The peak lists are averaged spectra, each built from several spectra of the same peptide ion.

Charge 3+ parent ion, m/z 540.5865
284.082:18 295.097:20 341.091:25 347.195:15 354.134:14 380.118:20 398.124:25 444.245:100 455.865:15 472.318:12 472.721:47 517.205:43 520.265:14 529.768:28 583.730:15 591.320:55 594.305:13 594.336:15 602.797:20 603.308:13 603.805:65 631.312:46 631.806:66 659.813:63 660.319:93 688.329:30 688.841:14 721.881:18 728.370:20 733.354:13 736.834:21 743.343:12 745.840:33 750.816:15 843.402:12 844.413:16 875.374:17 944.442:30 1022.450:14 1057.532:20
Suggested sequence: EN[Deamidated]GGGFLTDHFPTAR [0.99]
Modified residues: deamidation on N2; Formula: C71H102N20O24; Calculated mass: 1618.7376 Da; Intensity explained: 70%; Cleavages seen: 12 of 14
Peak identities: 347.195 = y3, 444.245 = y4, 591.320 = y5, 728.370 = y6, 843.402 = y7, 944.442 = y8, 472.721 = y8(2+), 1057.532 = y9, 602.797 = y10(2+), 631.312 = y11(2+), 659.813 = y12(2+), 688.329 = y13(2+), 745.840 = y14(2+), 520.265 = y9-H2O(2+), 594.305 = y10-NH3(2+), 736.834 = y14-H2O(2+), 284.082 = b3-H2O, 341.091 = b4-H2O, 398.124 = b5-H2O, 354.134 = internal-TDH, 603.308 = y10(2+) M+1, 631.806 = y11(2+) M+1, 660.319 = y12(2+) M+1, 688.841 = y13(2+) M+1

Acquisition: Derived from Zea mays. Acquired with CID fragmentation.